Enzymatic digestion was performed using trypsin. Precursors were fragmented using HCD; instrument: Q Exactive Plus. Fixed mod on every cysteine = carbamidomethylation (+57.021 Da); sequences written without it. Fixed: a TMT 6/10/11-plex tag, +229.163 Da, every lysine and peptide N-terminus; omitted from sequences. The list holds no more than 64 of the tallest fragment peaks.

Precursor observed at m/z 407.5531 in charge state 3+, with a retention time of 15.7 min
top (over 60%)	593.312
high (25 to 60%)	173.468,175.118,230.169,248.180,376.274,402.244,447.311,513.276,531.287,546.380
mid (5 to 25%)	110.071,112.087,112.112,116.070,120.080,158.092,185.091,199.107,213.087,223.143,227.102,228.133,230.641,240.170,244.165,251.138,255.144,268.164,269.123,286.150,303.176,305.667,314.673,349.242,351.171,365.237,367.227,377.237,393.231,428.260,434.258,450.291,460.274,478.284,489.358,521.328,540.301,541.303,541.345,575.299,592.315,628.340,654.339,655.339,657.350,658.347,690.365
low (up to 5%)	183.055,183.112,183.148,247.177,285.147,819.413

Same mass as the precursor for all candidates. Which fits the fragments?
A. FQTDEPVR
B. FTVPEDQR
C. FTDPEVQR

Candidate C, FTDPEVQR. The b and y ion matches total 2 for A, 4 for B and 11 for C.

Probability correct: 0.99
Fragment ions:
y1	175.12
y2	303.18
y3	402.24
y4	531.29
y5	628.34
y5^2	314.67
b1	377.24
b2	478.28
b3	593.31
b4	690.37
b5	819.41
y1-NH3	158.09
y2-NH3	286.15
y4-H2O	513.28
y5-H2O^2	305.67
b2-H2O	460.27
b3-H2O	575.30
a1	349.24
a2	450.29
internal-DP-CO	185.09
internal-PE-CO	199.11
internal-DP	213.09
internal-PE	227.10
internal-VQ	228.13
imm. R-NH3	112.09
imm. F	120.08
whole tag	230.17